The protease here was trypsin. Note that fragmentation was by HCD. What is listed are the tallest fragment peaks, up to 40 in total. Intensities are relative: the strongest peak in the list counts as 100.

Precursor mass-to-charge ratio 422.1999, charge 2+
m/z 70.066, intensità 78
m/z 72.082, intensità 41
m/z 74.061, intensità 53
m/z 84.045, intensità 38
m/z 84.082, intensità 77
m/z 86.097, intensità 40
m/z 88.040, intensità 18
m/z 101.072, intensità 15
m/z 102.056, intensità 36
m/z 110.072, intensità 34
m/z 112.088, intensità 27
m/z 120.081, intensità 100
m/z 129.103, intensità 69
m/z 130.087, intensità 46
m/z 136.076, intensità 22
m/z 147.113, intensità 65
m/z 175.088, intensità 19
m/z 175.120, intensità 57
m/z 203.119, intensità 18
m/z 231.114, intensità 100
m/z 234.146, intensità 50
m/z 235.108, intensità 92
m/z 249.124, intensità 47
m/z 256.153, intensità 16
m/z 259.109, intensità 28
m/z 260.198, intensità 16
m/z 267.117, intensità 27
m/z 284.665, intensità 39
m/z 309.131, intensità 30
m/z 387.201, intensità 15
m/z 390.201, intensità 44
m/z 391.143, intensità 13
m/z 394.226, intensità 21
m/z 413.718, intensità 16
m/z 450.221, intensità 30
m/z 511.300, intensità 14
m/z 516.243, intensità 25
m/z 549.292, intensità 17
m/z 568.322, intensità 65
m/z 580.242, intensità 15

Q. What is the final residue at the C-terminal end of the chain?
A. Lysine, i.e. K.

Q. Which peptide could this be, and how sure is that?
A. M(+15.99)FVSESK (firm)

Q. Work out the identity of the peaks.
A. b2-CH4SO (231.11), imm. F (120.08), imm. K-NH3 (84.08), y1-H2O (129.10), y1 (147.11), y2 (234.15), y1-NH3 (130.09), precursor-CH4SO^2+ (390.20), imm. V (72.08), imm. E-H2O (84.05), imm. E (102.06), y4 (450.22), a2 (267.12), y5 (549.29)

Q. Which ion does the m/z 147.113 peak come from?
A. m/z: 147.113 | Ion: y1 | Description: the last residue (K), charge 1+

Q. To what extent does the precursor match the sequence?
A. The theoretical m/z is 422.1995, which gives an error of +1.0 ppm.